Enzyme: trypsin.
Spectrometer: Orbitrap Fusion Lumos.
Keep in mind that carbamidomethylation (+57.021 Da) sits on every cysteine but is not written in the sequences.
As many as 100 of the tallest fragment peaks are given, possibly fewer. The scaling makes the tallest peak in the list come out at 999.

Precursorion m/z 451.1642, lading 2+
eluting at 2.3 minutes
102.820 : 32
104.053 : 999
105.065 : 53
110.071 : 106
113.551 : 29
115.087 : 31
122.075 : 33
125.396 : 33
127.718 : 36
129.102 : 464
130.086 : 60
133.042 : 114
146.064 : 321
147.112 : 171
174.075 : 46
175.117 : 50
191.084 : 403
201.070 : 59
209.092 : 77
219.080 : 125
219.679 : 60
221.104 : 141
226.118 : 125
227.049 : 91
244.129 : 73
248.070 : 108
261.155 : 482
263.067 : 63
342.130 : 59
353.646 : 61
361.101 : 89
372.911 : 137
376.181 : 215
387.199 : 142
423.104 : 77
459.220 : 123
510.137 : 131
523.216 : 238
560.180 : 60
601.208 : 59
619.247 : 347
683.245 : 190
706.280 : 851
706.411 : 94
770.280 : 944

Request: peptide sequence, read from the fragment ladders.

Converting the precursor at m/z 451.1642 (2+) to neutral mass gives 900.314 Da.

We read the y series from the C-terminus, starting from water plus a proton (19.018):
y1 147.112: +128.094 = K
y2 261.155: +114.043 = N
y3 376.181: +115.026 = D
y4 523.216: +147.035 = M(+15.99)
y5 683.245: +160.029 = C(+57.02)
y6 770.280: +87.035 = S
Delta (MH+ - last y): 131.04 = M

The peptide comes out as MSCM[Oxidation]DNK, calculated mass 900.314 Da.

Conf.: 0.99
Ions assigned:
ion	m/z
M immonium	104.053
y1-H2O+	129.102
y1-NH3+	130.086
C(cam) immonium	133.042
y1+	147.112
a2+	191.084
b2-H2O+	201.070
b2+	219.080
y2-NH3+	244.129
internal SC	248.070
y2+	261.155
internal M[Oxidation]D	263.067
y5++	342.130
b3-H2O+	361.101
y3+	376.181
y4-CH4SO+	459.220
y4+	523.216
y5-CH4SO+	619.247
y5+	683.245
y6-CH4SO+	706.280
y6+	770.280